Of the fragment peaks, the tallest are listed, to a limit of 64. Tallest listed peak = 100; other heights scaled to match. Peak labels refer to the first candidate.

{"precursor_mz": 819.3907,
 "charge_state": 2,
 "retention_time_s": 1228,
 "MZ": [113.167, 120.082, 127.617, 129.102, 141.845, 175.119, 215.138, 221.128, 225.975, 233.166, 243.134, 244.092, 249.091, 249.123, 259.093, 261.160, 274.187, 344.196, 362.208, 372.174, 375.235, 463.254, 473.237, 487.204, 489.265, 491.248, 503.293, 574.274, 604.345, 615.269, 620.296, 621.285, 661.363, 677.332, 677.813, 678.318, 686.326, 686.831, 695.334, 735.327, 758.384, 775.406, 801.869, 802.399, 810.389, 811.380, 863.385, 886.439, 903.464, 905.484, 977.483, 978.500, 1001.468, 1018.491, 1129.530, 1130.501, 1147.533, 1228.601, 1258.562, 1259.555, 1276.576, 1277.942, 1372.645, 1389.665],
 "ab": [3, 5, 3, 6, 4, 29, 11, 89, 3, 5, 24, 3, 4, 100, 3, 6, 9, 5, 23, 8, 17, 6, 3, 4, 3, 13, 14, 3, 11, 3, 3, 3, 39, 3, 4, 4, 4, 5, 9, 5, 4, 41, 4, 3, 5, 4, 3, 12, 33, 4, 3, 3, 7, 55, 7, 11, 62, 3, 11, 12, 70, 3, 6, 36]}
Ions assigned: y1 at 175.119, y2 at 274.187, y3 at 375.235, y4 at 503.293, y5 at 604.345, y6 at 661.363, y7 at 775.406, y8 at 903.464, y9 at 1018.491, y10 at 1147.533, y10++ at 574.274, y11 at 1276.576, y12 at 1389.665, y12++ at 695.334, b2 at 249.123, b3 at 362.208, b4 at 491.248, b5 at 620.296, b6 at 735.327, b7 at 863.385, y7-NH3 at 758.384, y8-NH3 at 886.439, y9-NH3 at 1001.468, y10-H2O at 1129.530, y10-NH3 at 1130.501, y11-H2O at 1258.562, y11-NH3 at 1259.555, y12-NH3 at 1372.645, y12-H2O++ at 686.326, b3-H2O at 344.196, b4-H2O at 473.237, a2 at 221.128, a4 at 463.254, precursor-H2O++ at 810.389, internal LE-CO at 215.138, internal FL-CO at 233.166, internal LE at 243.134, internal DQ at 244.092, internal EE at 259.093, internal FL at 261.160, internal LEE at 372.174, internal LEED at 487.204, immonium F at 120.082, y12-H2O++ iso1 at 686.831
Proposed sequence: TFLEEDQNGTQTVR
Certainty: 0.99
Competing matches: none in contention
Mods: none; Calculated mass: 1636.7693 Da; Share of listed intensity explained: 92%; Bond coverage: 12 of 13; Measured neutral mass: 1636.767 Da

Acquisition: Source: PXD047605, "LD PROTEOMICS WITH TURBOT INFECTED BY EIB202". Species: Scophthalmus maximus. Sample details: material: liver lipid droplets; time: 48 hours post-injection; treatment: PBS injection (control). Proteins were proteolysed with trypsin. Instrument: Q Exactive HF; fragmentation: HCD.